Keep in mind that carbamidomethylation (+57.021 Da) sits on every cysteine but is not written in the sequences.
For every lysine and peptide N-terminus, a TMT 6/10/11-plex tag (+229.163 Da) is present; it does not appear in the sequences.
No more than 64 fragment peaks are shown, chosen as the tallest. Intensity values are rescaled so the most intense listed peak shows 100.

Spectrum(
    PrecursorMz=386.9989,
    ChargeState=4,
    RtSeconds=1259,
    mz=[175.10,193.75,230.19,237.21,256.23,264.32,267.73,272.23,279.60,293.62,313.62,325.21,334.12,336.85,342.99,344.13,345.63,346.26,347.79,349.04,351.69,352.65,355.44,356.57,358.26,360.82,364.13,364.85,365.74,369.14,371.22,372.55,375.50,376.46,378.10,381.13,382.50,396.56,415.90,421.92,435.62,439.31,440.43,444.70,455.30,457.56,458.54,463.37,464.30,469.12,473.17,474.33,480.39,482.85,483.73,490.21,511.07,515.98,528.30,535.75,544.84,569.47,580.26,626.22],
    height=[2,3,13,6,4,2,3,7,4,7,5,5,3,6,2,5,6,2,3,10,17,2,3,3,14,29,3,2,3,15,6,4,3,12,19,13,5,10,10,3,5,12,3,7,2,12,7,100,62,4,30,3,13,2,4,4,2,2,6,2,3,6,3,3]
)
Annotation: y1 +K = 376.46, y3^2 +KP = 415.90, y4^2 +E = 480.39, b2 +RA = 457.56, b2-H2O = 439.31
Proposed sequence: RAEEKPK 99%
Chemical formula: C60[13C]12H124N15[15N]3O18 | Calculated monoisotopic mass: 1543.9655 Da | Mass error: +0.7 ppm | Matched intensity: 10% | Bond coverage: 4 of 6 | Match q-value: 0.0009 | Protein: Dual specificity calcium/calmodulin-dependent 3',5'-cyclic nucleotide phosphodiesterase 1B (Pde1b, Q01065) | Protein's organism: Mus musculus | Residues the ladder does not order: R1-A2, K5-P6

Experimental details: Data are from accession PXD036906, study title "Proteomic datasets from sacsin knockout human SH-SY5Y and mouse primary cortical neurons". Source organism: Mus musculus. Peptides were generated by digestion with trypsin. Fragmented by CID. Expect fragment mass errors of up to 0.5 m/z.